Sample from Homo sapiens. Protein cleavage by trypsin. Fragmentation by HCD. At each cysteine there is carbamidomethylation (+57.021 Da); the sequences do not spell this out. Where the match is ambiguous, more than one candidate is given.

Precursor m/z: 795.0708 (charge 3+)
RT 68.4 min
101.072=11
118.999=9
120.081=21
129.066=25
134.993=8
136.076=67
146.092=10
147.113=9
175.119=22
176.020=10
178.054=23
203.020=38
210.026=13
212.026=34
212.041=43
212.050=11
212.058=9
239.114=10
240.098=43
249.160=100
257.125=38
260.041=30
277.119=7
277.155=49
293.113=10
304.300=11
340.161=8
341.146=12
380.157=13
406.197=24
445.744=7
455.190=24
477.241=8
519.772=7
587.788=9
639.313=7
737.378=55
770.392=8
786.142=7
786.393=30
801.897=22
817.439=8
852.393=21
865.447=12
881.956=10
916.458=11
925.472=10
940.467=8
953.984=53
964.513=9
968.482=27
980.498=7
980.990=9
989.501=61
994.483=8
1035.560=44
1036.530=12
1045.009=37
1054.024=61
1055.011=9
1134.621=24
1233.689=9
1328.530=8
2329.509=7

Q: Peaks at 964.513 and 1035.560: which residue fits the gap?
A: Gap of 71.047 observed, consistent with residue mass 71.037 for alanine (A).

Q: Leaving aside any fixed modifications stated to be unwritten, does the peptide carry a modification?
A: No, none to report.

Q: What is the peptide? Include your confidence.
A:
1. IYEAGSENNTAVVAVETHTIHK, probability 99%

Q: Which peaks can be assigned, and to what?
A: 101.07 [int AG-28] | 129.07 [int AG] | 136.08 [immonium Y] | 147.11 [y1] | 239.11 [int TH] | 249.16 [a2] | 277.16 [b2] | 293.11 [int YE] | 340.16 [int THT] | 406.20 [b3] | 477.24 [b4] | 817.44 [y15^2] | 865.45 [y7] | 881.96 [y16^2] | 916.46 [y17-18^2] | 925.47 [y17^2] | 953.98 [y18^2] | 964.51 [y8] | 980.50 [y19-18^2] | 980.99 [y19-17^2] | 989.50 [y19^2] | 1035.56 [y9] | 1045.01 [y20-18^2] | 1054.02 [y20^2] | 1134.62 [y10] | 1233.69 [y11]

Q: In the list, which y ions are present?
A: y1, y7, y8, y9, y10, y11, y15, y16, y17, y18, y19 and y20.